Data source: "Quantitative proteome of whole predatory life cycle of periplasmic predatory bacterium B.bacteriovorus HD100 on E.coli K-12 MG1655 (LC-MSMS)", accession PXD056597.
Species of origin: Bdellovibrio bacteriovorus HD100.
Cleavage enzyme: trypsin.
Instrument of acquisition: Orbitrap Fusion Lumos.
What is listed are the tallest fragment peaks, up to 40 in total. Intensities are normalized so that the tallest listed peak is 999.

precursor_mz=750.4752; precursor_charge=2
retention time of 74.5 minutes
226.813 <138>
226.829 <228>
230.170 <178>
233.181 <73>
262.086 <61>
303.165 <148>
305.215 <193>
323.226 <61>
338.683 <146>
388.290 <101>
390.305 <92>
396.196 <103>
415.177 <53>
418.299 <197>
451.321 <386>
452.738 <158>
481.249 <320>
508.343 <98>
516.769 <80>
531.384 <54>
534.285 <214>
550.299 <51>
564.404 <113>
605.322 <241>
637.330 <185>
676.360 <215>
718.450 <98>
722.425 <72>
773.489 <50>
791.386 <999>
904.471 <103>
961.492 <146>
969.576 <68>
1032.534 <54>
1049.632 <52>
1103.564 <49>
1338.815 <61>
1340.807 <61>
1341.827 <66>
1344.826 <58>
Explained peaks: 451.321 -> y1 +K[+304.2071], 564.404 -> y2 +L, 969.576 -> y5 +NQY, 418.299 -> b1 +[+304.2071]-L, 531.384 -> b2 +I, 773.489 -> b4 +NQ, 1049.632 -> b6 +YL, 390.305 -> a1, 305.215 -> whole tag
Top hit: [+304.2071]-LINQYLK[+304.2071]
Estimated confidence: fairly confident
PTMs: a TMTpro tag on the N-terminus and a TMTpro tag on K7 | Precursor error: -0.7 ppm | Explained intensity: 21% | Backbone bonds with an ion: 5 of 6 | Protein: Uncharacterized protein (Bd2058, Q6MLF3) | Taxon: Bdellovibrio bacteriovorus